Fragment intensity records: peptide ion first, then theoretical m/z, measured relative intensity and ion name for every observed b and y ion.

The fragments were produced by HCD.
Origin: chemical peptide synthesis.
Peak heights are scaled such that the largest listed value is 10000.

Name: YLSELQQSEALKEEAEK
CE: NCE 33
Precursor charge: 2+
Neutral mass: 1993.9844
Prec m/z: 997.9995
ProductMz rel_int   assignment
147.113   5898      y1
276.155   3401      y2
277.155   8901      b2
347.193   5000      y3
364.187   4600      b3
476.235   3101      y4
493.229   7202      b4
605.278   7402      y5
733.373   6001      y6
734.372   3899      b6
751.888   5298      y13^2
816.410   2400      y14^2
846.457   3899      y7
859.926   7500      y15^2
860.425   4600      b15^2
917.494   5601      y8
1046.536  4399      y9
1133.568  10000     y10
1261.627  7002      y11
1389.686  6001      y12
1502.770  5400      y13
1718.844  6201      y15

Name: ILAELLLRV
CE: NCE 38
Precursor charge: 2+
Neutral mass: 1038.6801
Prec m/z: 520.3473
ProductMz rel_int   assignment
227.175   2900      b2
274.187   200       y2
298.213   500       b3
387.271   700       y3
427.255   1000      b4
500.355   1300      y4
540.339   200       b5
613.440   2900      y5
742.482   2300      y6
813.519   10000     y7
926.603   2500      y8

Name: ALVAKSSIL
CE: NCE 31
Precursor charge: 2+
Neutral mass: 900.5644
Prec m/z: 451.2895
ProductMz rel_int   assignment
132.102   6099      y1
185.128   10000     b2
245.186   600       y2
284.197   1801      b3
355.234   900       b4
419.250   300       y4
483.329   300       b5
547.345   3401      y5
570.361   400       b6
618.382   7598      y6
657.393   1500      b7
717.451   8301      y7
770.477   600       b8

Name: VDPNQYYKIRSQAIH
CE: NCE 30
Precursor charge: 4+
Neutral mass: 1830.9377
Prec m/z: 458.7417
ProductMz rel_int   assignment
156.077   7598      y1
215.103   3201      b2
269.161   500       y2
340.198   200       y3
356.198   200       y6^2
412.741   700       y7^2
426.903   100       y10^3
468.257   400       y4
469.589   200       y11^3
476.788   900       y8^2
507.604   1700      y12^3
539.955   10000     y13^3
555.289   200       y5
558.320   1500      y9^2
561.285   100       b9^2
578.297   1300      y14^3
639.851   2300      y10^2
703.881   1700      y11^2
760.902   2700      y12^2
824.474   300       y7
952.569   200       y8
1115.632  200       y9

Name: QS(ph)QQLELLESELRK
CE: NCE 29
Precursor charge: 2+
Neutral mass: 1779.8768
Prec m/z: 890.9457
ProductMz rel_int   assignment
147.113   800       y1
303.214   900       y2
416.298   1600      y3
424.123   900       b3
545.341   1300      y4
552.181   800       b4
632.373   6802      y5
743.417   4600      y12^2
761.415   7998      y6
817.893   1100      b13^2
826.916   900       y13^2
874.499   7700      y7
987.583   10000     y8
1116.626  8701      y9
1229.710  6201      y10
1357.769  1600      y11

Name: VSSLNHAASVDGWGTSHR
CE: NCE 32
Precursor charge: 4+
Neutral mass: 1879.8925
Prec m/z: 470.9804
ProductMz rel_int   assignment
175.119   1100      y1
187.108   1400      b2
200.109   200       y3^2
250.632   400       y4^2
279.143   900       y5^2
312.178   600       y2
372.183   700       y6^2
399.210   1801      y3
400.694   1100      y7^2
434.220   100       b9^2
458.207   700       y8^2
498.899   200       y14^3
500.258   2000      y4
501.267   500       b5
507.741   200       y9^2
551.257   200       y10^2
557.279   10000     y5
565.605   300       y16^3
586.776   200       y11^2
594.615   600       y17^3
622.294   400       y12^2
690.824   400       y13^2
691.328   400       b14^2
743.358   1200      y6
747.845   300       y14^2
780.400   300       b8
800.380   1899      y7
804.387   100       y15^2
867.432   400       b9
915.407   1899      y8
1101.507  100       y10
1138.549  100       b12
1172.544  200       y11
1243.581  200       y12